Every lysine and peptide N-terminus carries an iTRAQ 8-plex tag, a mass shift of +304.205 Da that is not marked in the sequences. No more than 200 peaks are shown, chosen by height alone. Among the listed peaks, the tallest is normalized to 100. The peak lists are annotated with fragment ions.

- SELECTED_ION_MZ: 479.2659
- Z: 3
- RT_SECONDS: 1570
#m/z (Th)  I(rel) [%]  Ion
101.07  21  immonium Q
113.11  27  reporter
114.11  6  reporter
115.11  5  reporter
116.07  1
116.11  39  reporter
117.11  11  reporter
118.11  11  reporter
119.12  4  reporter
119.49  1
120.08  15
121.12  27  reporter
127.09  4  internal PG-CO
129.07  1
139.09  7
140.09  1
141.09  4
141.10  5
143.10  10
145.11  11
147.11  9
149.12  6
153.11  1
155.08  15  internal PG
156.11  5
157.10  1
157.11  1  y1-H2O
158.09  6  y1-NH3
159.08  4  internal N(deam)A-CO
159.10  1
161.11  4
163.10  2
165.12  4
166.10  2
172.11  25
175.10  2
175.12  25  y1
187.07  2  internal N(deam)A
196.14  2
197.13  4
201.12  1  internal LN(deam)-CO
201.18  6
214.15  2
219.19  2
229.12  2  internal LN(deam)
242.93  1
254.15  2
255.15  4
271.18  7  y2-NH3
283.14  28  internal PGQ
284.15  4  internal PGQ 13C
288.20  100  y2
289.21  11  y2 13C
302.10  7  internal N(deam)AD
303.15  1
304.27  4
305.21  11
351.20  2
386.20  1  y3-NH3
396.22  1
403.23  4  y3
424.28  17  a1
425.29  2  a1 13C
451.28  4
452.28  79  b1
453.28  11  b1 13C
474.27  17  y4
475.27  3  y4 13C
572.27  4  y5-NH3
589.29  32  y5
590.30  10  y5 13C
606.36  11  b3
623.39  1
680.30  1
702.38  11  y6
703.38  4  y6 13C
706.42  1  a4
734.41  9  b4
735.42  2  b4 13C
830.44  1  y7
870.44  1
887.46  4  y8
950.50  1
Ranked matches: {"FPGQLN(deam)ADLR": 0.99}
PTMs: deamidation on N6; Molecular formula: C57[13C]7H102N17[15N]O19; Precursor error: -1.1 ppm; Matched intensity: 78%; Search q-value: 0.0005

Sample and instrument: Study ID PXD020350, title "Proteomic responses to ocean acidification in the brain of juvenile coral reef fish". Sampled organism(s): Acanthochromis polyacanthus. The sample: material: whole brain; time: juvenile, 5 weeks old; extract: protein, tryptic peptides, SCX fractionated; mixed channels: control and elevated CO2 (short-term, long-term, inter-generational) for sensitive and tolerant parental phenotypes. The protein sample was treated with trypsin for digestion. Spectrometer: Q Exactive HF.